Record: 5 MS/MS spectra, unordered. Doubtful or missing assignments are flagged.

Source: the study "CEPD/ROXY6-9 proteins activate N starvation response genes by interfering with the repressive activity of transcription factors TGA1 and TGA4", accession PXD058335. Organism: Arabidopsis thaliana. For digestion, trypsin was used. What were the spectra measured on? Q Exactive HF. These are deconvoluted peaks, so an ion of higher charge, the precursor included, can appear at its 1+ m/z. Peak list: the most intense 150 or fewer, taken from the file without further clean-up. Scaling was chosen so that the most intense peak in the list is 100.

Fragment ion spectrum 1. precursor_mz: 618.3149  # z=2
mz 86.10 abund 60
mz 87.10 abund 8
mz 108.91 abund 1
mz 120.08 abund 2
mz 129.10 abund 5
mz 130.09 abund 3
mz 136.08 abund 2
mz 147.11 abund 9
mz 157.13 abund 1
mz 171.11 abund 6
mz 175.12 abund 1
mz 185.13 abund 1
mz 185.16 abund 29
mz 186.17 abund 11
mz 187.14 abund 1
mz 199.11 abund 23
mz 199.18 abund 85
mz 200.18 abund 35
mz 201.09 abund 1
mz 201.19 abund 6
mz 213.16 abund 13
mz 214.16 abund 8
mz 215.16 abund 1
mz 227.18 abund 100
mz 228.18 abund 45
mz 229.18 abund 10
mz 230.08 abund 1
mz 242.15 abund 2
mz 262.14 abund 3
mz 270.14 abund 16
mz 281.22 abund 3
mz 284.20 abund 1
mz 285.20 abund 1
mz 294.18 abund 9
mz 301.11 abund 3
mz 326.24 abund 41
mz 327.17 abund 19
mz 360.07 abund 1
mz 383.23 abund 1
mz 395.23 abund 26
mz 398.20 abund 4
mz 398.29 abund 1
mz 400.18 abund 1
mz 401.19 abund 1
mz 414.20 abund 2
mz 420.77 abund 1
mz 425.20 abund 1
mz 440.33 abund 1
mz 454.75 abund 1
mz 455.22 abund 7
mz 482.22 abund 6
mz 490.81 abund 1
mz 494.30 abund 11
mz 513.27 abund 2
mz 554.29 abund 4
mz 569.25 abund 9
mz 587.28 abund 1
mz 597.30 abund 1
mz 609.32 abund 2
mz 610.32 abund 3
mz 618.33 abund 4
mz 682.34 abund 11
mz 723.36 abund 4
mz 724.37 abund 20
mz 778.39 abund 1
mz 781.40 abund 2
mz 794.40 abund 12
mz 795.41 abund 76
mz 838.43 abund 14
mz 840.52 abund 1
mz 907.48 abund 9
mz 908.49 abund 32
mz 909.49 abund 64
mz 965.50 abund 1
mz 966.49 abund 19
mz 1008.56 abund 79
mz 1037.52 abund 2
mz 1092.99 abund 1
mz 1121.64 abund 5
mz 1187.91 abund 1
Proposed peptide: (+27.99)-AVAGAGVLSGYDK [fairly confident, 90%]
Formula: C54H86N14O19
Monoisotopic mass: 1234.6194 Da
From protein: ADP,ATP carrier protein 1, mitochondrial (AAC1, P31167)
Assigned peaks: 86.10 (L/I immonium), 199.11 (b_2), 327.17 (b_4), 966.49 (y_10), 270.14 (b_3), 838.43 (y_8), 682.34 (y_6), 569.25 (y_5), 147.11 (y_1), 87.10 (L/I immonium isotope), 455.22 (b_6), 482.22 (y_4), 171.11 (a_2), 129.10 (y_1-H2O), 398.20 (b_5), 554.29 (b_7), 262.14 (y_2), 130.09 (y_1-NH3), 781.40 (y_7), 136.08 (Y immonium), 1037.52 (y_11), 242.15 (a_3), 425.20 (y_3)

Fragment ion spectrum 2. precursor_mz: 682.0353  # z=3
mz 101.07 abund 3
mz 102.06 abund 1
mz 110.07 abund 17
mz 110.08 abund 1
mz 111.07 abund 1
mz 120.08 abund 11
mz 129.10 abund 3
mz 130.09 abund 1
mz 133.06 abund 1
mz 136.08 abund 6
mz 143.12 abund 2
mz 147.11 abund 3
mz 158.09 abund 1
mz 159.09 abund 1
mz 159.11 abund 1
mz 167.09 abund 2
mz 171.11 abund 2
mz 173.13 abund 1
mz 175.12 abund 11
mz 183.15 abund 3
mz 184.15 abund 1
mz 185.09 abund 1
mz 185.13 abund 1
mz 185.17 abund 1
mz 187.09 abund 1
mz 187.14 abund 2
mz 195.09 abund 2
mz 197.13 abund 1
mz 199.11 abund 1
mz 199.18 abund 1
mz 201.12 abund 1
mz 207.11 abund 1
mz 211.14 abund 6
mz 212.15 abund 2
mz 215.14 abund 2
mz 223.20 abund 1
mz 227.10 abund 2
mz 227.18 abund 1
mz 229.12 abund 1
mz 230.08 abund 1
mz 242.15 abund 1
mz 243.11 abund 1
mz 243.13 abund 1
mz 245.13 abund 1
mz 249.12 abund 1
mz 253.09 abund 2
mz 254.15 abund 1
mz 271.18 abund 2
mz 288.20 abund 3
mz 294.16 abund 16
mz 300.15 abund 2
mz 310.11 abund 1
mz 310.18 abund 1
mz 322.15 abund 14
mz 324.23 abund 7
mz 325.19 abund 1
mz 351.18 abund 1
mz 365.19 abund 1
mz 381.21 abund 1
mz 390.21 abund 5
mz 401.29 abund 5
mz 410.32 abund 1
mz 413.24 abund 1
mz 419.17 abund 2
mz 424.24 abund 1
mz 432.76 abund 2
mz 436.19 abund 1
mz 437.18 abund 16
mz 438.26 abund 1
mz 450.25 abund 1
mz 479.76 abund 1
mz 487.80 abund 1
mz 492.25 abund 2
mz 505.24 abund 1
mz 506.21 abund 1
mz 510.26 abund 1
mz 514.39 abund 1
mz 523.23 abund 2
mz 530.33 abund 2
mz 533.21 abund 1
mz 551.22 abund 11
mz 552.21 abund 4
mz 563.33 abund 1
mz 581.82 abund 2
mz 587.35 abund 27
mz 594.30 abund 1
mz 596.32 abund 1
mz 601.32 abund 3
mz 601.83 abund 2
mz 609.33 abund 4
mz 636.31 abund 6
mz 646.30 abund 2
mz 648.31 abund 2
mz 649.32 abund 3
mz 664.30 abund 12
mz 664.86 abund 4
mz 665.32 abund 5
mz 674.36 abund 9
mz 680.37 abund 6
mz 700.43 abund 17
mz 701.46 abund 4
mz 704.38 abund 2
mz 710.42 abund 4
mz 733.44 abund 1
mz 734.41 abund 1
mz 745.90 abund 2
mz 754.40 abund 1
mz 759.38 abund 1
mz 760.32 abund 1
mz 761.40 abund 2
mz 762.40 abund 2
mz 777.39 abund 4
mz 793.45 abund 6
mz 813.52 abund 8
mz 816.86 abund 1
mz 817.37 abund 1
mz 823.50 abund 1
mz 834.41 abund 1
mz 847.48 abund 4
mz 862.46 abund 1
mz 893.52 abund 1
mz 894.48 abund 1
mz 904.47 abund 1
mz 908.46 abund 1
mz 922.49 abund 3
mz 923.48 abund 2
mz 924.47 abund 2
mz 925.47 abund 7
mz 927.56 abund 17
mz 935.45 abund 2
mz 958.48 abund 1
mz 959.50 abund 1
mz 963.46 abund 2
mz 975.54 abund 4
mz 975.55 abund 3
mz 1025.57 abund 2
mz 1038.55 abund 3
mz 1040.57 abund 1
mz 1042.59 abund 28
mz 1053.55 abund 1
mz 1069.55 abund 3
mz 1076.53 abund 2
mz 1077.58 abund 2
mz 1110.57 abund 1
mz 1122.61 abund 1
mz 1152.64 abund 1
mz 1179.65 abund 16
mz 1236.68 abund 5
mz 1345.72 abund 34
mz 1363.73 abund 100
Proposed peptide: LGAAHLGLNQFELAVT(+27.99)AYK [leaning, 70%] / none of these [doubtful, 30%]
Assigned peaks: 110.07 (H immonium), 120.08 (F immonium), 674.36 (b_13-NH3 2+), 136.08 (Y immonium), 680.37 (y_6), 793.45 (y_7), 847.48 (b_9), 609.33 (y_5), 975.54 (b_10), 129.10 (y_1-H2O), 147.11 (y_1), 922.49 (y_8), 1069.55 (y_9), 101.07 (Q immonium), 143.12 (a_2), 492.25 (y_4-H2O), 171.11 (b_2), 310.18 (y_2), 450.25 (b_5), 479.76 (b_10-NH3 2+), 563.33 (b_6), 733.44 (b_8), 424.24 (b_9 2+), 130.09 (y_1-NH3), 242.15 (b_3), 102.06 (E immonium), 510.26 (y_4), 904.47 (y_8-H2O), 381.21 (y_3), 1122.61 (b_11), 111.07 (H immonium isotope)

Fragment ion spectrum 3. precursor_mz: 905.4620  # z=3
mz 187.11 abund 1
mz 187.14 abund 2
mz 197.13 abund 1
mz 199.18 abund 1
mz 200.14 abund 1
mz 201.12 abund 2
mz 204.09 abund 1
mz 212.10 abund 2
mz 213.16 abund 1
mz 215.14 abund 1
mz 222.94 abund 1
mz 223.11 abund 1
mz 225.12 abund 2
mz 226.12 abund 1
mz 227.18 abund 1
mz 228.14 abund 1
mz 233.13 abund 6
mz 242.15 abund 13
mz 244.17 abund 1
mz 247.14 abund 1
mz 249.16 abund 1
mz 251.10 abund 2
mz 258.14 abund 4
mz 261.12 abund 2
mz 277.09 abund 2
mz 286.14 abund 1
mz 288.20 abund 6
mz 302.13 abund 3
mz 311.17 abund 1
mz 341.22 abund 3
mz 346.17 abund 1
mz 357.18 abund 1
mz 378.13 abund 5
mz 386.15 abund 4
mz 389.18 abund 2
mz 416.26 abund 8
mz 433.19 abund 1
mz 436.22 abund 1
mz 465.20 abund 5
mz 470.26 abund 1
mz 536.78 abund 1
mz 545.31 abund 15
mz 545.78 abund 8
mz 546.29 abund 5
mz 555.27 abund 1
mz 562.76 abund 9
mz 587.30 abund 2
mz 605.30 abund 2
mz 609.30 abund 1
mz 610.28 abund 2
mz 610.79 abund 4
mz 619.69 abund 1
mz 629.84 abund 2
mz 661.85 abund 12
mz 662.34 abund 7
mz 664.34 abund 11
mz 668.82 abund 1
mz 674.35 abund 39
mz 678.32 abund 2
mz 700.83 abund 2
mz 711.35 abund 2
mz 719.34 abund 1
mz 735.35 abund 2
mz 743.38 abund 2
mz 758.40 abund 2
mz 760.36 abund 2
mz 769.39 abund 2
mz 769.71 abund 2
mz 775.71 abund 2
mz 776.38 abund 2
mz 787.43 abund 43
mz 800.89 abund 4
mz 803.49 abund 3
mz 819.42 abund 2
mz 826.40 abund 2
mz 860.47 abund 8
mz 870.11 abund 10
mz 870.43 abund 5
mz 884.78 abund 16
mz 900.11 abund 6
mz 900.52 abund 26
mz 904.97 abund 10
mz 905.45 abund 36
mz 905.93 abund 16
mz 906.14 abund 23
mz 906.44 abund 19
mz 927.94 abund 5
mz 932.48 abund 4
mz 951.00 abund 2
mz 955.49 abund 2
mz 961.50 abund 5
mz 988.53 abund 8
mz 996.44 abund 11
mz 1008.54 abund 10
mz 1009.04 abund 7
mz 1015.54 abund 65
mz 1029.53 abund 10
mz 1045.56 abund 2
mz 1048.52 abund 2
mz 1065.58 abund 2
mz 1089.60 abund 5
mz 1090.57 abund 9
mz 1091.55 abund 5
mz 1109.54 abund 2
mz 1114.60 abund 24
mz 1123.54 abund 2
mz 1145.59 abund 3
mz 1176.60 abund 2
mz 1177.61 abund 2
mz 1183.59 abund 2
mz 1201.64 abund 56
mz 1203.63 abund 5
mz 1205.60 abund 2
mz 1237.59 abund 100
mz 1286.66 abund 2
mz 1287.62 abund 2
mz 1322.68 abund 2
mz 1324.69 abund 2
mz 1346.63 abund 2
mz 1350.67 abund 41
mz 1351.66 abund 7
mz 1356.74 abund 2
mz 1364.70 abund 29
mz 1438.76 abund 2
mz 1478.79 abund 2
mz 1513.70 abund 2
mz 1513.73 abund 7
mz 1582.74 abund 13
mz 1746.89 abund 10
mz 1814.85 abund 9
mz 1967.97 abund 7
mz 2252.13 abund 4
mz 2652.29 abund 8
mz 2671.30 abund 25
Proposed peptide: IQVEH(+57.02)PVTEM(+15.99)IYSVDLIEEQIR [tentative, 50%] / IQVE(+57.02)HPVTEM(+15.99)IYSVDLIEEQIR [doubtful, 25%] / none of these [doubtful, 25%]
Assigned peaks (first sequence): 1237.59 (b_10), 1015.54 (y_8), 1201.64 (y_10), 787.43 (y_6), 1350.67 (b_11), 674.35 (y_5), 1364.70 (y_11), 900.52 (y_7), 1114.60 (y_9), 545.31 (y_4), 242.15 (b_2), 1582.74 (b_13-H2O), 664.34 (b_5), 1090.57 (b_9), 1814.85 (b_15), 416.26 (y_3), 860.47 (b_7), 545.78 (b_9 2+), 1513.73 (b_12), 288.20 (y_2), 378.13 (int. TEM(+15.99)), 961.50 (b_8), 465.20 (int. YSVD), 610.79 (b_10-NH3 2+), 800.89 (b_13 2+), 302.13 (int. SVD), 341.22 (b_3), 251.10 (int. YS), 201.12 (int. VT), 610.28 (b_10-H2O 2+), 1322.68 (a_11), 743.38 (b_6-H2O), 277.09 (int. EM(+15.99)), 225.12 (b_2-NH3), 536.78 (b_9-H2O 2+), 470.26 (b_4), 227.18 (int. LI), 223.11 (int. YS-CO), 199.18 (int. LI-CO), 197.13 (int. PV), 200.14 (int. QV-CO), 187.11 (int. SV), 228.14 (int. QV)

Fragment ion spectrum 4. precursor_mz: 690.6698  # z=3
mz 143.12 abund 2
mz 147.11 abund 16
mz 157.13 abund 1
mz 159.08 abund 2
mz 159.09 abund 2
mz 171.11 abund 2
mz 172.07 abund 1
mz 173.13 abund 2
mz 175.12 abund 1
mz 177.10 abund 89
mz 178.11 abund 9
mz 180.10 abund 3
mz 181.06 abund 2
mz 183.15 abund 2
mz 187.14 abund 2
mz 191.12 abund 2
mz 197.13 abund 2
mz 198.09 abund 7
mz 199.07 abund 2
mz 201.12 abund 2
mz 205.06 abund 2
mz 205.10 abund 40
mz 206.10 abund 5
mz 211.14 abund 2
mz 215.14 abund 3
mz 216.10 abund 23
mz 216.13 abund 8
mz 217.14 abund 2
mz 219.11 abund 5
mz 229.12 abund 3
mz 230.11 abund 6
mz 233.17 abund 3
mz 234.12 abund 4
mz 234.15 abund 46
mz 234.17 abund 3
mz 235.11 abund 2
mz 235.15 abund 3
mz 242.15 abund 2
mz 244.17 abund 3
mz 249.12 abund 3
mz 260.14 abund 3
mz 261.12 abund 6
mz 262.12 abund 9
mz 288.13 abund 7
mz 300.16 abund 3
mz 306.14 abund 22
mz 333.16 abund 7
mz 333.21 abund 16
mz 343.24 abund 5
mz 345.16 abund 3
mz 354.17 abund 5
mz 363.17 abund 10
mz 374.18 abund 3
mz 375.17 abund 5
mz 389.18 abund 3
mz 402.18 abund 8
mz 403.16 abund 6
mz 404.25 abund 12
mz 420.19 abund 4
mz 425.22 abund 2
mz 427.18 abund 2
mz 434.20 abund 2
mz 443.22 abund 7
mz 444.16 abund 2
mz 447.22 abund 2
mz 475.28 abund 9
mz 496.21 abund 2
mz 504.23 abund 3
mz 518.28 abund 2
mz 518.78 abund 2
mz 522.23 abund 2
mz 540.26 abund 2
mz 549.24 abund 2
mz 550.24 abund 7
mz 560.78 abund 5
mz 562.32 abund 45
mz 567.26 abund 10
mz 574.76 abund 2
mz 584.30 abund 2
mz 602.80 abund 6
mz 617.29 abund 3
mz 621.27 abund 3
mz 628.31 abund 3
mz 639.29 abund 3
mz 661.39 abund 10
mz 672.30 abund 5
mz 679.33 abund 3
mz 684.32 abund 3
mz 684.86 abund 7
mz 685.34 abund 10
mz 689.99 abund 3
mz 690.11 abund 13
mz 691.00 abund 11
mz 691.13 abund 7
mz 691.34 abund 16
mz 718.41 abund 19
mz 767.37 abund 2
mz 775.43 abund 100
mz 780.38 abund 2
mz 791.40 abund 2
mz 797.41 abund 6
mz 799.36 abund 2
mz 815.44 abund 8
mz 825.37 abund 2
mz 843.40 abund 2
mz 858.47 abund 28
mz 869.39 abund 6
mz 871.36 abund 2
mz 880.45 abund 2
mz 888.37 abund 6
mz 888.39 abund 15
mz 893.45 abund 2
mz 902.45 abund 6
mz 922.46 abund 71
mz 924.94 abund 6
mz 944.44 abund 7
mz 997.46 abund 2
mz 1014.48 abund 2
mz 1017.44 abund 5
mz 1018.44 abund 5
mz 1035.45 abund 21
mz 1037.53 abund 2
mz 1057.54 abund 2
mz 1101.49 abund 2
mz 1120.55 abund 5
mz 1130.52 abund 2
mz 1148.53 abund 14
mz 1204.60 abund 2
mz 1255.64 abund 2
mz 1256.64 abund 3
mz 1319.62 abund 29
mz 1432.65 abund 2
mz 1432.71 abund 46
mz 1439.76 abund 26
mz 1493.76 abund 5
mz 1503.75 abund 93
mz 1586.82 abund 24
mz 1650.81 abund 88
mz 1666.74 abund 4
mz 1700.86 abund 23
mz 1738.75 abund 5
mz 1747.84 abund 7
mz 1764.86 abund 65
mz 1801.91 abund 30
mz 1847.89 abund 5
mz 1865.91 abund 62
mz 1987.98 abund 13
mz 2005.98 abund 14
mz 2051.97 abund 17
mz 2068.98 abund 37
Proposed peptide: GFTNFALDFLM(+15.99)GGVSAAVSK with a sodium ion in place of a proton (+21.982 Da) (unlocalised) [fairly confident, 90%]
Assigned peaks: 775.43 (y_9), 1503.75 (y_15), 177.10 (a_2), 1650.81 (y_16), 922.46 (y_10), 1764.86 (y_17), 1865.91 (y_18), 234.15 (y_2), 1432.71 (y_14), 562.32 (y_6), 205.10 (b_2), 1801.91 (y_18-CH4SO), 1319.62 (y_13), 858.47 (y_10-CH4SO), 1439.76 (y_15-CH4SO), 1586.82 (y_16-CH4SO), 1700.86 (y_17-CH4SO), 216.10 (int. TN), 306.14 (b_3), 1035.45 (b_9), 718.41 (y_8), 333.21 (y_3), 147.11 (y_1), 888.39 (b_8), 1148.53 (b_10), 404.25 (y_4), 567.26 (b_5), 363.17 (int. FTN), 661.39 (y_7), 475.28 (y_5), 262.12 (int. NF), 178.11 (a_2 isotope), 216.13 (y_2-H2O), 402.18 (b_4-H2O), 1747.84 (y_17-NH3), 333.16 (int. NFA), 550.24 (b_5-NH3), 198.09 (int. TN-H2O), 288.13 (b_3-H2O), 924.94 (y_18-NH3 2+), 261.12 (int. LM(+15.99)), 403.16 (b_4-NH3), 230.11 (int. SAA), 1018.44 (b_9-NH3), 375.17 (int. LM(+15.99)GG), 219.11 (int. FA), 1017.44 (b_9-H2O), 206.10 (b_2 isotope), 1120.55 (a_10), 1847.89 (y_18-H2O), 234.12 (int. NF-CO), 1666.74 (b_16), 420.19 (b_4), 621.27 (b_6-NH3), 345.16 (int. FTN-H2O), 235.15 (y_2 isotope), 249.12 (int. FT), 871.36 (b_8-NH3), 518.28 (y_11 2+), 205.06 (int. M(+15.99)G), 549.24 (b_5-H2O), 191.12 (int. FA-CO), 242.15 (int. AAV), 434.20 (int. TNFA), 1130.52 (b_10-H2O), 171.11 (int. AV), 143.12 (int. AV-CO), 217.14 (y_2-H2O isotope), 159.08 (int. SA)

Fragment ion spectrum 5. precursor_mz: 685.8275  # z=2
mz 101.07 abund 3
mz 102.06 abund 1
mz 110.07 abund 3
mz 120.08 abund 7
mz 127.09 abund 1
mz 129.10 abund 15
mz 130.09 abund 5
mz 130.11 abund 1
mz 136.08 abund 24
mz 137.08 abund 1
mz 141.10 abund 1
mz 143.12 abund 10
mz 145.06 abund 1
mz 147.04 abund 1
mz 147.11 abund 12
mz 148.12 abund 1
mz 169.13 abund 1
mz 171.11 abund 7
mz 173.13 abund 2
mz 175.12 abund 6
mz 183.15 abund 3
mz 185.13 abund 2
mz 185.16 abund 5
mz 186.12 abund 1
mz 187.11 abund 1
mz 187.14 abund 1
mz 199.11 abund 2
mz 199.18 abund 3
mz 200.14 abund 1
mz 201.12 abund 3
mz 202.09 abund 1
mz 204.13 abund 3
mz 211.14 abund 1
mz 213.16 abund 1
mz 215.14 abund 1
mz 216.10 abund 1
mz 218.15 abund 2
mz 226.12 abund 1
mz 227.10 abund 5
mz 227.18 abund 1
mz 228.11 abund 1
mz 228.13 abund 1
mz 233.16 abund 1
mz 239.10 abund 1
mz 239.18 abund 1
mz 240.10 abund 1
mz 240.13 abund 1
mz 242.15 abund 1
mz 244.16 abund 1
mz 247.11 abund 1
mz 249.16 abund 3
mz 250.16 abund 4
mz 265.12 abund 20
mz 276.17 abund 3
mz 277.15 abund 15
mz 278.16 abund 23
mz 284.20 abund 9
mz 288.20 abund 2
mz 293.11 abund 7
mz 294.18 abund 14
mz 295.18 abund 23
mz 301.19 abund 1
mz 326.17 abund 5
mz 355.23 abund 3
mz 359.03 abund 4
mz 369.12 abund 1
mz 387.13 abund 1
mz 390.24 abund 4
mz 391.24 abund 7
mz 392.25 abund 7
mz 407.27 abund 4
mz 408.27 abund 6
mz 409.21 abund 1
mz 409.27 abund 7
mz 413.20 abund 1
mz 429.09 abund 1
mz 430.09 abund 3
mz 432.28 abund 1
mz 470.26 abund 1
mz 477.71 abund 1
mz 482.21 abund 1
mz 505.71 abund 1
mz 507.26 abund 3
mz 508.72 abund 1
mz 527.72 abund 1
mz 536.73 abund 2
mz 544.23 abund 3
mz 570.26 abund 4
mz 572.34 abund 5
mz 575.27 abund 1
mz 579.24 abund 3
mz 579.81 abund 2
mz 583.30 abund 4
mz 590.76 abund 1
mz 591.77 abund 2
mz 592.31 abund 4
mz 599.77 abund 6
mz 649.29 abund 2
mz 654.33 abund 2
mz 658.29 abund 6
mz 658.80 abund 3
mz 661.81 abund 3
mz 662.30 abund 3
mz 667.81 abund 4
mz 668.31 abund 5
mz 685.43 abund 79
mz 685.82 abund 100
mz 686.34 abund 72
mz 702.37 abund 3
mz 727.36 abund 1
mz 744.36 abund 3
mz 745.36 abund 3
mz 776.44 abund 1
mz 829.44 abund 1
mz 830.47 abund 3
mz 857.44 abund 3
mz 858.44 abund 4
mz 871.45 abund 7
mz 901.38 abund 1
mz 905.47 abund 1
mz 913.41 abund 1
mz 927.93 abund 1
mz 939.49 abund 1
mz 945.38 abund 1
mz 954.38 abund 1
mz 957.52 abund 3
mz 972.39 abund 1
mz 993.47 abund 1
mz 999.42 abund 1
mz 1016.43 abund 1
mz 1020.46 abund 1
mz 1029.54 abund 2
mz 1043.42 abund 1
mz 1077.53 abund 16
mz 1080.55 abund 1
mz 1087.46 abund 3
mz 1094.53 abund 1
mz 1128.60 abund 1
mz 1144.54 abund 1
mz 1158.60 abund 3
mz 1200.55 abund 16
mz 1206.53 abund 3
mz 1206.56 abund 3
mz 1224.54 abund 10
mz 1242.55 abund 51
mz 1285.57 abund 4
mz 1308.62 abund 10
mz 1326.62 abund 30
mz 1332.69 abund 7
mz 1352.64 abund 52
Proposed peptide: GILAADESTGTIGK plus a calcium ion in place of two protons (+37.947 Da), site not determined [fairly confident, 90%]
Assigned peaks: 685.82 (precursor 2+), 1200.55 (y_12), 129.10 (y_1-H2O), 147.11 (y_1), 1224.54 (b_13), 143.12 (a_2), 284.20 (b_3), 171.11 (b_2), 130.09 (y_1-NH3), 544.23 (y_11 2+), 355.23 (b_4), 1206.53 (b_13-H2O), 579.24 (b_6), 1087.46 (y_11), 204.13 (y_2), 591.77 (y_12-H2O 2+), 945.38 (y_9), 148.12 (y_1 isotope), 508.72 (y_10 2+), 187.11 (y_2-NH3), 130.11 (y_1-H2O isotope), 102.06 (E immonium), 186.12 (y_2-H2O)